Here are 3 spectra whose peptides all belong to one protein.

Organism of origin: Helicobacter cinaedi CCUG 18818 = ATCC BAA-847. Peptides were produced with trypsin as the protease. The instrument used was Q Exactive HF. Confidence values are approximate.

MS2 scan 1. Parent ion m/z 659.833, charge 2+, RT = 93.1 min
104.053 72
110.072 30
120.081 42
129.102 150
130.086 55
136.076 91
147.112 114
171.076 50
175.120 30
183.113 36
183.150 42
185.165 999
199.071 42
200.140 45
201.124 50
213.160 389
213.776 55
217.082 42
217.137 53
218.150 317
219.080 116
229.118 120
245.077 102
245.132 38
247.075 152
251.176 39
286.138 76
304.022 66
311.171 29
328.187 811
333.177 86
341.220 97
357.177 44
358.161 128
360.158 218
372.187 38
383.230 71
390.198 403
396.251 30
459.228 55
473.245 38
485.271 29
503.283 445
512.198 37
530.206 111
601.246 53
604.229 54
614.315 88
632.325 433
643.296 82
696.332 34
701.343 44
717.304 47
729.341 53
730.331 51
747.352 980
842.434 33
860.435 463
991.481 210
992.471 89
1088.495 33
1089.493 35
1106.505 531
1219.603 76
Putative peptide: VLDMLN[+0.9840]EIGDAK
Probability: 0.99
Fragment matches:
  147.11 y(1)+
  218.15 y(2)+
  333.18 y(3)+
  390.20 y(4)+
  503.28 y(5)+
  632.33 y(6)+
  747.35 y(7)+
  860.44 y(8)+
  991.48 y(9)+
  1106.51 y(10)+
  213.16 b(2)+
  328.19 b(3)+
  459.23 b(4)+
  129.10 y(1)-H2O+
  130.09 y(1)-NH3+
  200.14 y(2)-H2O+
  201.12 y(2)-NH3+
  372.19 y(4)-H2O+
  485.27 y(5)-H2O+
  614.32 y(6)-H2O+
  729.34 y(7)-H2O+
  730.33 y(7)-NH3+
  842.43 y(8)-H2O+
  1088.50 y(10)-H2O+
  185.17 a(2)+
  217.08 int. N[+0.9840]E-CO
  217.14 int. ML-CO
  219.08 int. DM-CO
  229.12 int. LD
  245.08 int. N[+0.9840]E
  245.13 int. ML
  247.08 int. DM
  286.14 int. IGD
  357.18 int. IGDA
  358.16 int. LN[+0.9840]E
  360.16 int. LDM
  473.25 int. LDML
  104.05 imm M
  1089.49 y(10)-H2O+ iso1

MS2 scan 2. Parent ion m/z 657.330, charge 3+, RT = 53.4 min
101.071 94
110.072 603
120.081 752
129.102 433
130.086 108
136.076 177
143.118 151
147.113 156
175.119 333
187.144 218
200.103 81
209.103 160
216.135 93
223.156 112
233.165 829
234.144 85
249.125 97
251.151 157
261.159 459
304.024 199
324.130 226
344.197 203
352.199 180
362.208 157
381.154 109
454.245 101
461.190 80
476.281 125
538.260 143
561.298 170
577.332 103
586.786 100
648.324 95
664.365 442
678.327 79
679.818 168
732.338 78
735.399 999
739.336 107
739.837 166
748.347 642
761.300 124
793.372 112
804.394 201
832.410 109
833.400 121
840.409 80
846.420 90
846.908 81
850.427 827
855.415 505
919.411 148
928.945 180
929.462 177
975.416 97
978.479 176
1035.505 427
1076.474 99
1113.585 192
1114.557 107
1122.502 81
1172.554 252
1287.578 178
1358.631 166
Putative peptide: IFTLHADHGQN[+0.9840]ASTTTVR
Probability: 0.99
Fragment matches:
  175.12 y(1)+
  476.28 y(4)+
  577.33 y(5)+
  664.37 y(6)+
  735.40 y(7)+
  850.43 y(8)+
  978.48 y(9)+
  1035.51 y(10)+
  1172.55 y(11)+
  586.79 y(11)++
  1287.58 y(12)+
  1358.63 y(13)+
  679.82 y(13)++
  748.35 y(14)++
  855.42 y(16)++
  928.95 y(17)++
  261.16 b(2)+
  362.21 b(3)+
  832.41 y(8)-H2O+
  833.40 y(8)-NH3+
  739.84 y(14)-NH3++
  846.91 y(16)-NH3++
  344.20 b(3)-H2O+
  739.34 b(14)-NH3++
  233.17 a(2)+
  209.10 int. HA
  223.16 int. LH-CO
  249.13 int. FT
  251.15 int. LH
  324.13 int. HAD
  352.20 int. TLH
  381.15 int. ADHG
  461.19 int. HADH
  101.07 imm Q
  110.07 imm H
  120.08 imm F

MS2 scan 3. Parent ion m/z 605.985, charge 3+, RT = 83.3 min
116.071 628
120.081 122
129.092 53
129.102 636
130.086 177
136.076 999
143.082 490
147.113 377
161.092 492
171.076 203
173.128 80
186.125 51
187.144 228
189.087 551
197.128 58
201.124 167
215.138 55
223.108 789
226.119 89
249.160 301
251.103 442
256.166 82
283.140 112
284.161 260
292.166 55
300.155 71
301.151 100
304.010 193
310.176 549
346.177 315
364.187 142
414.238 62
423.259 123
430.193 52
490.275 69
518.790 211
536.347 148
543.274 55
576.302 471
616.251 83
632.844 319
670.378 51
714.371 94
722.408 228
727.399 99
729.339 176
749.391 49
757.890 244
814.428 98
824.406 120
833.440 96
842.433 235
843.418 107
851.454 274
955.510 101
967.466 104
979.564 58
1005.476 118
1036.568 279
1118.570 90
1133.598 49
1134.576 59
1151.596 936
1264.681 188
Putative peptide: STISYIN[+0.9840]GKEGELLYK
Probability: 0.99
Fragment matches:
  147.11 y(1)+
  310.18 y(2)+
  423.26 y(3)+
  536.35 y(4)+
  722.41 y(6)+
  851.45 y(7)+
  490.28 y(8)++
  1036.57 y(9)+
  518.79 y(9)++
  1151.60 y(10)+
  576.30 y(10)++
  1264.68 y(11)+
  632.84 y(11)++
  714.37 y(12)++
  757.89 y(13)++
  814.43 y(14)++
  189.09 b(2)+
  129.10 y(1)-H2O+
  130.09 y(1)-NH3+
  292.17 y(2)-H2O+
  833.44 y(7)-H2O+
  1133.60 y(10)-H2O+
  1134.58 y(10)-NH3+
  171.08 b(2)-H2O+
  284.16 b(3)-H2O+
  161.09 a(2)+
  173.13 int. IS-CO
  186.13 int. GK
  187.14 int. TI-CO
  197.13 int. TI-H2O
  201.12 int. IS
  215.14 int. TI
  223.11 int. SY-CO
  251.10 int. SY
  300.16 int. GEL
  301.15 int. N[+0.9840]GK
  346.18 int. ISY-H2O
  364.19 int. ISY
  414.24 int. IN[+0.9840]GK
  430.19 int. N[+0.9840]GKE
  136.08 imm Y

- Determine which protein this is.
  Citrate synthase (gltA, A0AAI8ML63).

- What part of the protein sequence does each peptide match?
  STISYINGKEGELLYK (55-70), IFTLHADHGQNASTTTVR (232-249), VLDMLNEIGDAK (281-292).

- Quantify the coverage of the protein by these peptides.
  The protein has 427 residues and they cover 46 of them (11%).